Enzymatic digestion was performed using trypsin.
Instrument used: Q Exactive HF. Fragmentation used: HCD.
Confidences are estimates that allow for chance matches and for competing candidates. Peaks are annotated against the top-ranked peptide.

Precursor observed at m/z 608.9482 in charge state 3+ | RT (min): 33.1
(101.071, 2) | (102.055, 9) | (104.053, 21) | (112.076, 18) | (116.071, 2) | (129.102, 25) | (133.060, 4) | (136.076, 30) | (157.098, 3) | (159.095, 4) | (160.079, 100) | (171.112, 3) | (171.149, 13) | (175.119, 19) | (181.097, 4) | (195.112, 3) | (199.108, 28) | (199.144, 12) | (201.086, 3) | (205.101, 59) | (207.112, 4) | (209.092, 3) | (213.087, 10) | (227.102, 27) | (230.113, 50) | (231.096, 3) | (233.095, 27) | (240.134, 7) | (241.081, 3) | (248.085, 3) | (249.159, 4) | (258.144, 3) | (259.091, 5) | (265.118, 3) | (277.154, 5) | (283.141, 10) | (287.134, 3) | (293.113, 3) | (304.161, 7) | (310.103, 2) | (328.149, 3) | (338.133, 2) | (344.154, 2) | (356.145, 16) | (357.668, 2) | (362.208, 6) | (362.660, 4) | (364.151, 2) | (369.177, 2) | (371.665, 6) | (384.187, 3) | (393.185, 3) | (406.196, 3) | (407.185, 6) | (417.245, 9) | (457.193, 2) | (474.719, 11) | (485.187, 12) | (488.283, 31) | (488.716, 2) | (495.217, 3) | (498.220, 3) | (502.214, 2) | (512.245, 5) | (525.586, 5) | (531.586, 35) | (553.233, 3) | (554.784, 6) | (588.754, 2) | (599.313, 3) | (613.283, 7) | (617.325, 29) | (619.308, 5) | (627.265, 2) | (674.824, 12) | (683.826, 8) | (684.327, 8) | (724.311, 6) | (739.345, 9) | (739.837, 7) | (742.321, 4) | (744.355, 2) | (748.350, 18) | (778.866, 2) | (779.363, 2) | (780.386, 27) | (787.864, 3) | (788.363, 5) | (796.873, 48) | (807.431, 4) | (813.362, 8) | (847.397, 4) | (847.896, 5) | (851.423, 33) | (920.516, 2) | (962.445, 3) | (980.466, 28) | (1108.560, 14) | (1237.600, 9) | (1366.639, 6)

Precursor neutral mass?
Result 1823.823 Da; calc: (m/z − 1.00728) × 3.

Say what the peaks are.
175.119 [y1 +R], 304.161 [y2 +E], 417.245 [y3 +L], 488.283 [y4 +A], 617.325 [y5 +E], 780.386 [y6 +Y], 851.423 [y7 +A], 980.466 [y8 +E], 1108.560 [y9 +K], 554.784 [y9^2], 1237.600 [y10 +E], 619.308 [y10^2], 1366.639 [y11 +E], 683.826 [y11^2], 748.350 [y12^2 +E], 796.873 [y13^2 +P], 531.586 [y13^3], 847.397 [y14^2 +T], 233.095 [b2 +MT], 287.134 [y2-NH3], 599.313 [y5-H2O], 674.824 [y11-H2O^2], 739.345 [y12-H2O^2], 739.837 [y12-NH3^2], 787.864 [y13-H2O^2], 788.363 [y13-NH3^2], 205.101 [a2], 171.112 [internal TP-CO], 181.097 [internal TP-H2O], 199.108 [internal TP], 201.086 [internal EA], 209.092 [internal PE-H2O], 227.102 [internal PE], 231.096 [internal EE-CO], 240.134 [internal EK-H2O], 241.081 [internal EE-H2O], 258.144 [internal EK], 259.091 [internal EE], 265.118 [internal YE-CO], 293.113 [internal YE], 328.149 [internal TPE], 338.133 [internal PEE-H2O], 356.145 [internal PEE], 364.151 [internal EAY], 457.193 [internal TPEE], 485.187 [internal PEEE], 613.283 [internal PEEEK], 742.321 [internal PEEEKE], 102.055 [E immonium], 104.053 [M immonium], 136.076 [Y immonium], 684.327 [y11^2 M+1], 847.896 [y14^2 M+1]

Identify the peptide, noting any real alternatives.
  MTPEEEKEAYEALER (firm, 99%)